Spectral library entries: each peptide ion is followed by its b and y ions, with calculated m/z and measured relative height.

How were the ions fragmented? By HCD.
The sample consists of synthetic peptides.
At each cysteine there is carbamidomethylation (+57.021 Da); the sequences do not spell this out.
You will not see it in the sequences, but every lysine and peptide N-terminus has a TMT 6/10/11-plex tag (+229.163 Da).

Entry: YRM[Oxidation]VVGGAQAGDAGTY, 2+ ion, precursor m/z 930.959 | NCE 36
#1 725.869 : 100.0% [b_12^2+]
#2 182.081 : 65.4% [y_1]
#3 283.129 : 46.1% [y_2]
#4 604.326 : 38.5% [b_9^2+]
#5 549.335 : 15.4% [b_2]
#6 639.845 : 15.4% [b_10^2+]
#7 761.388 : 15.4% [b_13^2+]
#8 789.898 : 15.4% [b_14^2+]
#9 393.234 : 11.5% [b_1]
#10 668.356 : 11.5% [b_11^2+]
#11 340.150 : 7.7% [y_3]
#12 540.297 : 7.7% [b_8^2+]
#13 583.236 : 3.8% [y_6]
#14 654.273 : 3.8% [y_7]
#15 795.438 : 3.8% [b_4]
#16 840.422 : 3.8% [b_15^2+]
#17 894.507 : 3.8% [b_5]
#18 1079.587 : 3.8% [b_8]

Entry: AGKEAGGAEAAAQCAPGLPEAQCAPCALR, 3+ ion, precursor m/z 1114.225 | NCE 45
#1 615.348 : 100.0% [b_9^2+]
#2 650.867 : 73.0% [b_10^2+]
#3 686.385 : 44.0% [b_11^2+]
#4 616.324 : 29.0% [y_5]
#5 550.827 : 26.0% [b_8^2+]
#6 1272.582 : 26.0% [y_11]
#7 175.119 : 23.0% [y_1]
#8 515.308 : 21.0% [b_7^2+]
#9 1046.487 : 20.0% [y_9]
#10 687.361 : 18.0% [y_6]
#11 1229.689 : 16.0% [b_9]
#12 721.904 : 15.0% [b_12^2+]
#13 844.529 : 13.0% [b_4]
#14 422.768 : 12.0% [b_4^2+]
#15 847.391 : 11.0% [y_7]
#16 1300.726 : 11.0% [b_10]
#17 1100.646 : 10.0% [b_8]
#18 715.487 : 9.0% [b_3]
#19 915.566 : 9.0% [b_5]
#20 1029.609 : 9.0% [b_7]
#21 1539.741 : 9.0% [y_14]
#22 972.588 : 8.0% [b_6]
#23 301.207 : 7.0% [b_1]
#24 975.450 : 7.0% [y_8]
#25 1371.763 : 7.0% [b_11]
#26 486.798 : 6.0% [b_6^2+]
#27 785.933 : 6.0% [b_13^2+]
#28 359.240 : 5.0% [y_3]
#29 458.287 : 5.0% [b_5^2+]
#30 1175.530 : 4.0% [y_10]
#31 288.203 : 3.0% [y_2]
#32 358.229 : 3.0% [b_2]
#33 901.467 : 3.0% [b_15^2+]
#34 519.271 : 2.0% [y_4]
#35 1385.666 : 2.0% [y_12]
#36 1610.778 : 2.0% [y_15]
#37 1770.808 : 1.0% [y_16]

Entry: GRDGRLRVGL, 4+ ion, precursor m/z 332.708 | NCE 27
#1 385.753 : 100.0% [y_7^2+]
#2 279.664 : 80.0% [b_3^2+]
#3 399.577 : 45.0% [b_9^3+]
#4 257.819 : 18.8% [b_5^3+]
#5 132.102 : 16.2% [y_1]
#6 222.150 : 16.2% [b_2^2+]
#7 443.267 : 16.2% [y_8^2+]
#8 189.123 : 12.5% [y_2]
#9 444.293 : 10.0% [y_4]
#10 347.881 : 7.5% [y_9^3+]
#11 557.377 : 7.5% [y_5]
#12 287.192 : 6.2% [b_1]
#13 347.547 : 6.2% [b_7^3+]
#14 308.174 : 5.0% [b_4^2+]
#15 222.650 : 3.8% [y_4^2+]
#16 380.570 : 3.8% [b_8^3+]
#17 442.767 : 3.8% [b_6^2+]
#18 357.243 : 2.5% [y_6^2+]
#19 288.192 : 1.2% [y_3]

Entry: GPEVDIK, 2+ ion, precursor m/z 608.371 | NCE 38
#1 489.360 : 100.0% [y_2]
#2 727.382 : 66.0% [b_5]
#3 376.276 : 49.0% [y_1]
#4 287.192 : 48.0% [b_1]
#5 513.287 : 34.0% [b_3]
#6 604.387 : 24.0% [y_3]
#7 612.355 : 16.0% [b_4]
#8 703.455 : 13.0% [y_4]
#9 929.551 : 13.0% [y_6]
#10 840.466 : 8.0% [b_6]
#11 832.498 : 3.0% [y_5]
#12 384.244 : 2.0% [b_2]
#13 465.279 : 2.0% [y_6^2+]

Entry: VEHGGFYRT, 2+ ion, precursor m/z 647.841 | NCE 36
#1 458.281 : 100.0% [b_2]
#2 837.400 : 96.8% [y_7]
#3 355.195 : 81.7% [b_5^2+]
#4 966.443 : 73.1% [y_8]
#5 329.239 : 65.6% [b_1]
#6 700.341 : 54.8% [y_6]
#7 428.729 : 53.8% [b_6^2+]
#8 856.451 : 45.2% [b_6]
#9 709.383 : 44.1% [b_5]
#10 595.340 : 39.8% [b_3]
#11 1019.515 : 33.3% [b_7]
#12 588.312 : 32.3% [b_8^2+]
#13 326.684 : 25.8% [b_4^2+]
#14 652.362 : 19.4% [b_4]
#15 643.320 : 14.0% [y_5]
#16 510.261 : 9.7% [b_7^2+]
#17 439.230 : 8.6% [y_3]
#18 586.298 : 6.5% [y_4]
#19 120.066 : 4.3% [y_1]

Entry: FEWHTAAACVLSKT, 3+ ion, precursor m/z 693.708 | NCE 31
#1 536.774 : 100.0% [b_7^2+]
#2 677.440 : 74.0% [y_4]
#3 564.355 : 73.0% [y_3]
#4 572.293 : 65.0% [b_8^2+]
#5 465.737 : 57.0% [b_5^2+]
#6 501.256 : 55.0% [b_6^2+]
#7 652.308 : 47.0% [b_9^2+]
#8 415.213 : 33.0% [b_4^2+]
#9 477.323 : 23.0% [y_2]
#10 776.508 : 23.0% [y_5]
#11 936.539 : 23.0% [y_6]
#12 701.842 : 19.0% [b_10^2+]
#13 506.281 : 15.0% [b_2]
#14 1007.576 : 15.0% [y_7]
#15 692.361 : 11.0% [b_3]
#16 1078.613 : 11.0% [y_8]
#17 829.419 : 8.0% [b_4]
#18 758.384 : 7.0% [b_11^2+]
#19 1149.650 : 6.0% [y_9]
#20 930.467 : 3.0% [b_5]
#21 1072.541 : 3.0% [b_7]
#22 1143.578 : 3.0% [b_8]
#23 1250.698 : 3.0% [y_10]
#24 801.900 : 2.0% [b_12^2+]
#25 1001.504 : 2.0% [b_6]
#26 377.239 : 1.0% [b_1]
#27 468.773 : 1.0% [y_6^2+]
#28 787.422 : 1.0% [y_12^2+]

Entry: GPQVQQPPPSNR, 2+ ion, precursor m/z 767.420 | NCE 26
#1 867.489 : 100.0% [b_6]
#2 667.352 : 80.0% [y_6]
#3 739.430 : 20.0% [b_5]
#4 611.371 : 18.0% [b_4]
#5 287.192 : 17.0% [b_1]
#6 1247.649 : 16.0% [y_11]
#7 923.469 : 15.0% [y_8]
#8 795.411 : 12.0% [y_7]
#9 175.119 : 11.0% [y_1]
#10 570.299 : 11.0% [y_5]
#11 624.328 : 11.0% [y_11^2+]
#12 964.541 : 9.0% [b_7]
#13 1359.722 : 9.0% [b_11]
#14 512.303 : 7.0% [b_3]
#15 1022.538 : 7.0% [y_9]
#16 473.247 : 6.0% [y_4]
#17 289.162 : 2.0% [y_2]
#18 384.244 : 2.0% [b_2]

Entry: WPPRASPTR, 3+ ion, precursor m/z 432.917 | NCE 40
#1 175.119 : 100.0% [y_1]
#2 416.250 : 67.0% [b_1]
#3 441.251 : 32.0% [y_8^2+]
#4 531.289 : 27.0% [y_5]
#5 462.766 : 20.0% [b_6^2+]
#6 373.219 : 14.0% [y_3]
#7 460.251 : 14.0% [y_4]
#8 383.732 : 7.0% [b_4^2+]
#9 419.250 : 7.0% [b_5^2+]
#10 392.725 : 5.0% [y_7^2+]
#11 276.167 : 4.0% [y_2]
#12 561.817 : 4.0% [b_8^2+]
#13 881.495 : 4.0% [y_8]
#14 187.113 : 3.0% [y_3^2+]
#15 784.442 : 3.0% [y_7]
#16 344.198 : 2.0% [y_6^2+]
#17 924.525 : 2.0% [b_6]

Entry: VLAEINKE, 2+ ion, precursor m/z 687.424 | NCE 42
#1 329.239 : 100.0% [b_1]
#2 642.402 : 74.0% [b_4]
#3 442.323 : 64.0% [b_2]
#4 513.360 : 41.0% [b_3]
#5 619.361 : 39.0% [y_3]
#6 732.445 : 24.0% [y_4]
#7 1045.609 : 24.0% [y_7]
#8 505.318 : 23.0% [y_2]
#9 755.486 : 20.0% [b_5]
#10 932.525 : 20.0% [y_6]
#11 861.488 : 16.0% [y_5]
#12 869.529 : 15.0% [b_6]
#13 431.248 : 14.0% [y_5^2+]